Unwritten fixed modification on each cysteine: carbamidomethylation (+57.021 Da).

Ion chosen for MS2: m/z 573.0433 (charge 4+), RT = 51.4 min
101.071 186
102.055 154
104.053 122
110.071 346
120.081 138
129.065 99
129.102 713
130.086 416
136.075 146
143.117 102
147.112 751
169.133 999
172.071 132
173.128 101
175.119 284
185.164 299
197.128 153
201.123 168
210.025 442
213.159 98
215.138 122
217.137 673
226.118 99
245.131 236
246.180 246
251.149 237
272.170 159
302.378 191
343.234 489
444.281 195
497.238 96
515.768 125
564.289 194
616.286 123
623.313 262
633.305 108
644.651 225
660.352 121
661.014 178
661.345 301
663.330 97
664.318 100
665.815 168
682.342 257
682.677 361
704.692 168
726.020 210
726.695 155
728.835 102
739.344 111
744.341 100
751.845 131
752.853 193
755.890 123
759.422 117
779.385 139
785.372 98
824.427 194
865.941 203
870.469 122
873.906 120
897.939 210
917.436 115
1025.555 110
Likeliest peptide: LMLHM(ox)HVDRDPQEQVTPVK
Match confidence: 95%
Elemental formula: C98H161N29O30S2
Calculated mass: 2288.1406 Da
Precursor error: +1.5 ppm
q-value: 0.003
Measured neutral mass: 2288.144 Da
Peak assignments: {"imm(Q)": 101.07, "imm(E)": 102.06, "imm(M)": 104.05, "imm(H)": 110.07, "y(1)-H2O": 129.10, "y(1)-NH3": 130.09, "y(1)": 147.11, "a(2)": 217.14, "b(2)": 245.13, "y(2)": 246.18, "y(3)": 343.23, "y(4)": 444.28, "b(8)^2+": 497.24, "y(16)^3+": 644.65, "y(17)^3+": 682.34, "y(17)^3+ M+1": 682.68, "y(18)^3+": 726.02, "y(13)^2+": 755.89, "y(14)^2+": 824.43, "y(15)-CH4SO^2+": 865.94, "b(14)^2+": 873.91, "y(15)^2+": 897.94, "y(9)": 1025.56}

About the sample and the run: Species in the dataset: Mus musculus and Rattus norvegicus. Experimental condition: material: brain membrane fraction; treatment: none (input membranes); method: Q Exactive HF-X, HCD top25. The digest was prepared with trypsin. Fragmentation technique: HCD.